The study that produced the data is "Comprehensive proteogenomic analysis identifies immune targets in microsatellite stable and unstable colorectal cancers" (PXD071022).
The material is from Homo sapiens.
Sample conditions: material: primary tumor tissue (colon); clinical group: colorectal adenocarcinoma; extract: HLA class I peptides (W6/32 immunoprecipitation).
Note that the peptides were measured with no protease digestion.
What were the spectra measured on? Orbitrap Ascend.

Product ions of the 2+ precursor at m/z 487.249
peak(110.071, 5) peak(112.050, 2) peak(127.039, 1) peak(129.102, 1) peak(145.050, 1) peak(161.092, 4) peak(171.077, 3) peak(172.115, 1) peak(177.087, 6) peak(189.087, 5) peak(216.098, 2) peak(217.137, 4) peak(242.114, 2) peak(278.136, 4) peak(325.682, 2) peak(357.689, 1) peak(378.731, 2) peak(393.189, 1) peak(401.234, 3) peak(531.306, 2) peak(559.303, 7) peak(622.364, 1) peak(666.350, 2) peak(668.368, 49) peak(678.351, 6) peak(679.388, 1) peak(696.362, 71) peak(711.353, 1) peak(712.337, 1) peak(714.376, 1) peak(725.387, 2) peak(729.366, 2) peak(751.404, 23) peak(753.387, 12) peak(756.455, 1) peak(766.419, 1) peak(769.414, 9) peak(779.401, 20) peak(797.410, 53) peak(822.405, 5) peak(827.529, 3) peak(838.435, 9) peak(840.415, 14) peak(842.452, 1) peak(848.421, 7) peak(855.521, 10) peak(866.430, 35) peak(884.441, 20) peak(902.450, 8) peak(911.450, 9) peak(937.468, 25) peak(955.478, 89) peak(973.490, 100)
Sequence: MIRASHTSA
ID confidence: 99%
Runners-up: none found
PTMs: none; Formula: C39H68N14O13S; Theoretical neutral mass: 972.4811 Da; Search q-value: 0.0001
Explained peaks:
- 177.087: y2
- 278.136: y3
- 729.366: y7
- 842.452: y8
- 401.234: b3
- 559.303: b5
- 696.362: b6
- 797.410: b7
- 884.441: b8
- 711.353: y7-H2O
- 712.337: y7-NH3
- 678.351: b6-H2O
- 779.401: b7-H2O
- 866.430: b8-H2O
- 217.137: a2
- 531.306: a5
- 668.368: a6
- 769.414: a7
- 973.490: prec
- 110.071: imm(H)